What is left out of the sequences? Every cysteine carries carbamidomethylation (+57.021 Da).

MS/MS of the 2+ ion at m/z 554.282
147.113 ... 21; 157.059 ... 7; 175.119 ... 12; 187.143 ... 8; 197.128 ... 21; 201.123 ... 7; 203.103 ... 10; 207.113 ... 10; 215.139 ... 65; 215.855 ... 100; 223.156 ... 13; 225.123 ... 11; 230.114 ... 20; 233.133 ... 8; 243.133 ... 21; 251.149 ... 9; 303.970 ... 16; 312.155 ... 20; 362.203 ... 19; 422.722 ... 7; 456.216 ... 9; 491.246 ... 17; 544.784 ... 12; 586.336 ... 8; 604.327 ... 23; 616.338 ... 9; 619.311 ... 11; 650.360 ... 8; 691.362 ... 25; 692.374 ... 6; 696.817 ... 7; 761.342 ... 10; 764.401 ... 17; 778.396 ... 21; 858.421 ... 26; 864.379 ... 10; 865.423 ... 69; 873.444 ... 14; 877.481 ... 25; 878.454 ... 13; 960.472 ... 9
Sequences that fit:
1. EISSSIESQK [99%]
Calculated mass: 1106.5455 Da; Protein: Protein piccolo (PCLO, F1N415); Protein positions: 1584-1593; Organism: Bos taurus; Order taken from the database: E1-I2, S8-Q9
Peak annotations:
147.113 ... 21 "y(1)"; 157.059 ... 7 "none"; 175.119 ... 12 "none"; 187.143 ... 8 "none"; 197.128 ... 21 "none"; 201.123 ... 7 "int(IS)"; 203.103 ... 10 "none"; 207.113 ... 10 "none"; 215.139 ... 65 "a(2)"; 215.855 ... 100 "none"; 223.156 ... 13 "none"; 225.123 ... 11 "b(2)-H2O"; 230.114 ... 20 "none"; 233.133 ... 8 "none"; 243.133 ... 21 "b(2)"; 251.149 ... 9 "none"; 303.970 ... 16 "none"; 312.155 ... 20 "b(3)-H2O"; 362.203 ... 19 "y(3)"; 422.722 ... 7 "none"; 456.216 ... 9 "none"; 491.246 ... 17 "y(4)"; 544.784 ... 12 "none"; 586.336 ... 8 "none"; 604.327 ... 23 "y(5)"; 616.338 ... 9 "none"; 619.311 ... 11 "none"; 650.360 ... 8 "none"; 691.362 ... 25 "y(6)"; 692.374 ... 6 "none"; 696.817 ... 7 "none"; 761.342 ... 10 "none"; 764.401 ... 17 "none"; 778.396 ... 21 "y(7)"; 858.421 ... 26 "none"; 864.379 ... 10 "none"; 865.423 ... 69 "y(8)"; 873.444 ... 14 "none"; 877.481 ... 25 "none"; 878.454 ... 13 "none"; 960.472 ... 9 "none"

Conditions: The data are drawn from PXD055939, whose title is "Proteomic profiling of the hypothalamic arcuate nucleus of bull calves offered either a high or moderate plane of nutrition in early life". Taxon: Bos taurus. Sample details: material: hypothalamic arcuate nucleus. Enzyme: trypsin. Tandem mass spectra were obtained on Q Exactive HF by means of HCD fragmentation.